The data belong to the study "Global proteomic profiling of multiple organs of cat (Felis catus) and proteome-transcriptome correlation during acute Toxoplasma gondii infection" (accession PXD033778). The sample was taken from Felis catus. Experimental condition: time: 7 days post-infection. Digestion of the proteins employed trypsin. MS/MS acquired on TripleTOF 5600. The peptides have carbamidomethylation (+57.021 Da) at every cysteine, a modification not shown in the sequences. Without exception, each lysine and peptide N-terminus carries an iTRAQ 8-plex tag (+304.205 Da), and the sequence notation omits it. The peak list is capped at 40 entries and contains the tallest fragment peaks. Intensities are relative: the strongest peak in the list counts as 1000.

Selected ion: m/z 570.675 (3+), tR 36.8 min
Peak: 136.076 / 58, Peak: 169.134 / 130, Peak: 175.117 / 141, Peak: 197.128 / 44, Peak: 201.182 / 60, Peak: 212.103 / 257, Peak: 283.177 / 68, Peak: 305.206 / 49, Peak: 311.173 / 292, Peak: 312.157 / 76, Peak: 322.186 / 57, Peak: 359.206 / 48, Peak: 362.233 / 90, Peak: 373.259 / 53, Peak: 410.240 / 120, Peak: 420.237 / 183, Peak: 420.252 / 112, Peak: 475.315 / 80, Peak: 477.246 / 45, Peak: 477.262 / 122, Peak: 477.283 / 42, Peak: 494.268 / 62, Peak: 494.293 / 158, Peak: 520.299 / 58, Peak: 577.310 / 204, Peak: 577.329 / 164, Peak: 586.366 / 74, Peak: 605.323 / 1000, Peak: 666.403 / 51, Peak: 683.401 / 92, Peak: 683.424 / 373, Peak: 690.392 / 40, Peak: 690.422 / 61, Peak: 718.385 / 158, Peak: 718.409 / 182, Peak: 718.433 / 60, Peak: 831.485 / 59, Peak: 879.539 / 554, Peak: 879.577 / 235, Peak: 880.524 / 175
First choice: DGQILPVPNVVVR
Confidence: 0.99
Elemental formula: C70[13C]7H132N21[15N]O21
Calculated mass: 1709.0143 Da
Matched intensity: 65%
From protein: Regulator of chromosome condensation 2 (RCC2, A0ABI8AE57)
Protein positions: 349-361
Order taken from the database: P6-V7, N9-V10
Annotated peaks:
175.12 y1
373.26 y3
586.37 y5
683.42 y6
879.54 y8
420.24 b1
477.26 b2
605.32 b3
718.41 b4
831.49 b5
666.40 y6-17
577.33 a3
169.13 int. PV-28
197.13 int. PV
212.10 int. PN
311.17 int. VPN
410.24 int. VPNV